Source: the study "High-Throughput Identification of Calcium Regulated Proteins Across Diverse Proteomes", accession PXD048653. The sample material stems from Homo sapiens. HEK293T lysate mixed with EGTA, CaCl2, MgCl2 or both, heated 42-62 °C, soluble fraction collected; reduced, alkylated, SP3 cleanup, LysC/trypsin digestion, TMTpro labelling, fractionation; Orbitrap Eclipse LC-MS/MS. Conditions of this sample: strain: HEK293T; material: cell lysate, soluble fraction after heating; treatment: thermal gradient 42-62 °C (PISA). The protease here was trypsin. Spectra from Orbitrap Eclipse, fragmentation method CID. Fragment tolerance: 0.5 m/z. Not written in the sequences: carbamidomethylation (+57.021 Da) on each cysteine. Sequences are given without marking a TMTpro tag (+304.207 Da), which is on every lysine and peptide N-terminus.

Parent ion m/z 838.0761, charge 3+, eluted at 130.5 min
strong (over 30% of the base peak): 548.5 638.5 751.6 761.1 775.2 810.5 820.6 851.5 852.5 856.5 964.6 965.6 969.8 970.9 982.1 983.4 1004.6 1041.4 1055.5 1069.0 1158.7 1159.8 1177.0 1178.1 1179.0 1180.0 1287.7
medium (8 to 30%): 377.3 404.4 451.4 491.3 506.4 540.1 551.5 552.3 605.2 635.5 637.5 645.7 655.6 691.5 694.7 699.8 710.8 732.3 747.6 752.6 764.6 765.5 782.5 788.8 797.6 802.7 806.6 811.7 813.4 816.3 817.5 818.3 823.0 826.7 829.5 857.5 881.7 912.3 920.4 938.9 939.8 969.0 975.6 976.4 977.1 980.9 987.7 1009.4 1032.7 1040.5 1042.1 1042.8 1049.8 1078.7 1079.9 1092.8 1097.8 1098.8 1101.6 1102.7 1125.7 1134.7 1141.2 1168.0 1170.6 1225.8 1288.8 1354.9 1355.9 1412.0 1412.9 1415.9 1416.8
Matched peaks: 377.3 y3 | 404.4 b1 | 506.4 y4 | 551.5 b2 or y9^2+ | 635.5 y5 | 638.5 b3 | 764.6 y6 | 775.2 b10^2+ | 851.5 y7 | 852.5 y7 13C | 856.5 b4 | 857.5 b4 13C | 939.8 b13^2+ | 964.6 y8 | 965.6 y8 13C | 969.8 b5 | 1097.8 b6 | 1098.8 b6 13C | 1101.6 y9 | 1102.7 y9 13C | 1158.7 y10 | 1159.8 y10 13C | 1225.8 b7 | 1287.7 y11 | 1288.8 y11 13C | 1354.9 b8 | 1355.9 b8 13C | 1412.0 b9 | 1412.9 b9 13C | 1415.9 y12 | 1416.8 y12 13C
Interpretation: VFSW[Dioxidation]LQQEGHLSEEEMAR
ID confidence: 90%
PTMs: dioxidation on W4
Formula: C103[13C]7H167N27[15N]2O36S
Calculated mass: 2511.2025 Da
Explained intensity: 37%
Backbone bonds with an ion: 14 of 17
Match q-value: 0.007
Neutral mass: 2511.206 Da
Order not fixed by the main ion series: F2-S3, M16-R18